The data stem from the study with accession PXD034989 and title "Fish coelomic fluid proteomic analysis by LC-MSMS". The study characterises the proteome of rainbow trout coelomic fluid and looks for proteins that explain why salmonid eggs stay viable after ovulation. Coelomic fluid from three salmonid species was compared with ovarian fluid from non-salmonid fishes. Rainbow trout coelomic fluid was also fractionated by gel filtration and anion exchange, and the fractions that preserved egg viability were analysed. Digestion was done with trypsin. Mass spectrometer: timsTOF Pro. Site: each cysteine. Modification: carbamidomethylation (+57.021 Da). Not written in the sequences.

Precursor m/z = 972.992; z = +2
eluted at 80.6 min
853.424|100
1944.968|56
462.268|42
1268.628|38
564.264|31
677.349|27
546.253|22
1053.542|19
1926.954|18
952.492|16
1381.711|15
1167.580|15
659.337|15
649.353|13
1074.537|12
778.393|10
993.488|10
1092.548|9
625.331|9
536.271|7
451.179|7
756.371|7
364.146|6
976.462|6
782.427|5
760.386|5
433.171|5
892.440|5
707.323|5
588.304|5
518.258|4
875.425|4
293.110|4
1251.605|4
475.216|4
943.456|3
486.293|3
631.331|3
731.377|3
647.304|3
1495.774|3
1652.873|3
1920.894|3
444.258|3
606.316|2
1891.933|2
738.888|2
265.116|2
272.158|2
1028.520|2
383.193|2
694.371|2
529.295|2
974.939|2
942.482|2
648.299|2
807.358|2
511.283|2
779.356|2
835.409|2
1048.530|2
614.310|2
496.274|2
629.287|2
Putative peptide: YEASLITNTVPMYPAFK, 99%
Neutral mass: 1943.969 Da
Assignments:
mz,ion
462.27,y4
625.33,y5
756.37,y6
853.42,y7
952.49,y8
1053.54,y9
1167.58,y10
1268.63,y11
1381.71,y12
1652.87,y15
293.11,b2
364.15,b3
451.18,b4
564.26,b5
677.35,b6
778.39,b7
892.44,b8
993.49,b9
1092.55,b10
444.26,y4-H2O
1251.61,y11-NH3
738.89,y13-H2O(2+)
433.17,b4-H2O
546.25,b5-H2O
659.34,b6-H2O
760.39,b7-H2O
976.46,b9-NH3
1074.54,b10-H2O
265.12,a2
536.27,a5
649.35,a6
1944.97,precursor
272.16,int ASL
707.32,int PMYPAF